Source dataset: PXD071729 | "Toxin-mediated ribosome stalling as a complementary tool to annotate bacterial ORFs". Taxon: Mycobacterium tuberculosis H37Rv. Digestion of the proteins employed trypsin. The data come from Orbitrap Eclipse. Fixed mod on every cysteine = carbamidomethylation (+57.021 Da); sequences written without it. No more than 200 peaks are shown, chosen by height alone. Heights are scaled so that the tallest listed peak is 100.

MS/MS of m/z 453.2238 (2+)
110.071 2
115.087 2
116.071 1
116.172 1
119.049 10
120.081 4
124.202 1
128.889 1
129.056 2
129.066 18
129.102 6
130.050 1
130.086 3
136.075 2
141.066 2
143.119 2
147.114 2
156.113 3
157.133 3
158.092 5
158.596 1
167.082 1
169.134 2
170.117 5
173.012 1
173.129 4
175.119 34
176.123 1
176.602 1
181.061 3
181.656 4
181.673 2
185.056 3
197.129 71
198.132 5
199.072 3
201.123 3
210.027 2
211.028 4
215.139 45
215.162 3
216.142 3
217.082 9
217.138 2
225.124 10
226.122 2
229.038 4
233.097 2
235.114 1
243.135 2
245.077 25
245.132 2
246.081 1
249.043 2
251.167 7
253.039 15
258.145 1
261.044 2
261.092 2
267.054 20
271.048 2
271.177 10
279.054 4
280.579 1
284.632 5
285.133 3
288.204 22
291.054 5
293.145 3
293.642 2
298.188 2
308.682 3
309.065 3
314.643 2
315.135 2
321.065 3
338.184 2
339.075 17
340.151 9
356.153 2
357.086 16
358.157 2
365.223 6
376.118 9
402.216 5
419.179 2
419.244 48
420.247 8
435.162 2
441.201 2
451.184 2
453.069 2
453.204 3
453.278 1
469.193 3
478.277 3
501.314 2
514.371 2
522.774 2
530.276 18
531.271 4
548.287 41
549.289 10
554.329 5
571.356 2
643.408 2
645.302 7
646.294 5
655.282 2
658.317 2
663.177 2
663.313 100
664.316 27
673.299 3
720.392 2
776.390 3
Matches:
1. EIDEMLR (almost certain, 99%)
Error: +0.7 ppm; Backbone bonds with an ion: 5 of 6; Protein match: Probable conserved ATP-binding protein ABC transporter (Rv3197, O53343); Residues: 354-360; Protein's organism: Mycobacterium tuberculosis; Neutral mass: 904.433 Da
What each peak is:
- 158.09: y1-NH3
- 175.12: y1
- 176.12: y1 isotope
- 215.14: a2
- 216.14: a2 isotope
- 217.08: internal DE-CO
- 217.14: internal ML-CO
- 225.12: b2-H2O
- 233.10: internal EM-CO
- 243.14: b2
- 245.08: internal DE
- 245.13: internal ML
- 246.08: internal DE isotope
- 261.09: internal EM
- 271.18: y2-NH3
- 288.20: y2
- 340.15: b3-H2O
- 358.16: b3
- 376.12: internal DEM
- 402.22: y3-NH3
- 419.24: y3
- 420.25: y3 isotope
- 469.19: b4-H2O
- 530.28: y4-H2O
- 548.29: y4
- 549.29: y4 isotope
- 645.30: y5-H2O
- 646.29: y5-NH3
- 663.31: y5
- 664.32: y5 isotope